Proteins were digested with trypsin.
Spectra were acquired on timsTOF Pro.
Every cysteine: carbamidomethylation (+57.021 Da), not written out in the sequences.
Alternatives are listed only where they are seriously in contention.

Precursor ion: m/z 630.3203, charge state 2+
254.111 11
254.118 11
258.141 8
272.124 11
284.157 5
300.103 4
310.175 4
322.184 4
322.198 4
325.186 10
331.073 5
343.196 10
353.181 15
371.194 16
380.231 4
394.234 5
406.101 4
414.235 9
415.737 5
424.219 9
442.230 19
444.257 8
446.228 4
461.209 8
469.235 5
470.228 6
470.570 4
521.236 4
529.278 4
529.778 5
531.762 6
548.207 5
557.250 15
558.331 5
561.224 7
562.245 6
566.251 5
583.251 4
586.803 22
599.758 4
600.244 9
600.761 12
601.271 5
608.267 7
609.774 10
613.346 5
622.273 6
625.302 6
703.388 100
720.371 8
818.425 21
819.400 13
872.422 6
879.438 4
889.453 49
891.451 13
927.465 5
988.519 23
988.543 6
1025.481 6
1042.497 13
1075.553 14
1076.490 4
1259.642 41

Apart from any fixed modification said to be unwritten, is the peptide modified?
Yes. On the peptide: deamidation on N6.

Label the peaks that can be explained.
y_2 = 322.184 | y_6 = 703.388 | y_7 = 818.425 | y_8 = 889.453 | y_9 = 988.519 | y_10 = 1075.553 | y_11^2+ = 586.803 | b_3 = 272.124 | b_4 = 371.194 | b_5 = 442.230 | b_6 = 557.250 | y_8-NH3 = 872.422 | y_10-H2O^2+ = 529.278 | b_3-H2O = 254.111 | b_4-H2O = 353.181 | b_5-H2O = 424.219 | a_4 = 343.196 | a_5 = 414.235 | prec = 1259.642 | y_10-H2O^2+ isotope = 529.778

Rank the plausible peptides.
SPSVAN(deam)PNVAFR
Posterior probability: 99%

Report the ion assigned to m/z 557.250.
The peak at m/z 557.250 is assigned to b_6, which represents the first 6 residues (SPSVAN), charge 1+.

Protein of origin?
Vitamin B12 receptor (CCNA_01826, A0A0H3C7I0), residues 356 to 367.